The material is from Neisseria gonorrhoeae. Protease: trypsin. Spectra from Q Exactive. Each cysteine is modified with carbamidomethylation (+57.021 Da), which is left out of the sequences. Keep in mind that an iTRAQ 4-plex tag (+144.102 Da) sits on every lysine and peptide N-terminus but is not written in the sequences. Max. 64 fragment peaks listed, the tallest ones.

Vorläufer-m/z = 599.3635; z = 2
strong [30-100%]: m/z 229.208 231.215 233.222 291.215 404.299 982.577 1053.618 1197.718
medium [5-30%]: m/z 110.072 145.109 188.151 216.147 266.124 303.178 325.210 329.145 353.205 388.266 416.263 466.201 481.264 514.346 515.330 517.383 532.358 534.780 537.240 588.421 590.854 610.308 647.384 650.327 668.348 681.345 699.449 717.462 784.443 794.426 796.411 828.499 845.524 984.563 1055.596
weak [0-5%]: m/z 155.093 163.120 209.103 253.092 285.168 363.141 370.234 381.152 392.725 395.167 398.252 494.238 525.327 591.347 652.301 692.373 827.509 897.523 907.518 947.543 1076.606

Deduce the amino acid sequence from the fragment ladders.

A neutral mass of 1196.712 Da follows from the precursor at m/z 599.3635 with charge 2+.

Reading the y ions from the C-terminus, with water plus a proton (19.018) as the start:
y1 291.215: +272.197 = K(+144.10)
y2 404.299: +113.084 = L/I
y3 517.383: +113.084 = L/I
y4 588.421: +71.038 = A
y5 717.462: +129.041 = E
y6 845.524: +128.062 = Q
y7 982.577: +137.053 = H
The last y ion falls 215.14 short of MH+, which corresponds to A with the terminal +144.10

For the b series, read from the N-terminus and start from a proton (1.007):
b1 216.147: +215.140 = A with the terminal +144.10
b2 353.205: +137.058 = H
b3 481.264: +128.059 = Q
b4 610.308: +129.044 = E
b5 681.345: +71.037 = A
b6 794.426: +113.081 = L/I
b7 907.518: +113.092 = L/I
Delta mass, final b ion to full peptide (MH+ minus water): 272.19 = K(+144.10)

With a calculated mass of 1196.712 Da, AHQEALLK is the matched peptide. Note that the steps do not separate L from I.

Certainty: 99%
Matched peaks:
110.07: Imm-H
145.11: tag ion
188.15: a1
216.15: b1
266.12: int HQ
291.22: y1
325.21: a2
329.15: int QEA
353.21: b2
395.17: int HQE
404.30: y2
466.20: int HQEA
481.26: b3
517.38: y3
588.42: y4
590.85: prec-NH3^2
610.31: b4
681.35: b5
699.45: y5-H2O
717.46: y5
794.43: b6
827.51: y6-H2O
828.50: y6-NH3
845.52: y6
907.52: b7
982.58: y7
1197.72: prec
Likely interfering peptide: ASIHDQIK (2+, m/z 600.35): b2 303.18, b3 416.26, y3 532.36, y4 647.38, b5 668.35, y5 784.44, b6 796.41, y6 897.52, y7 984.56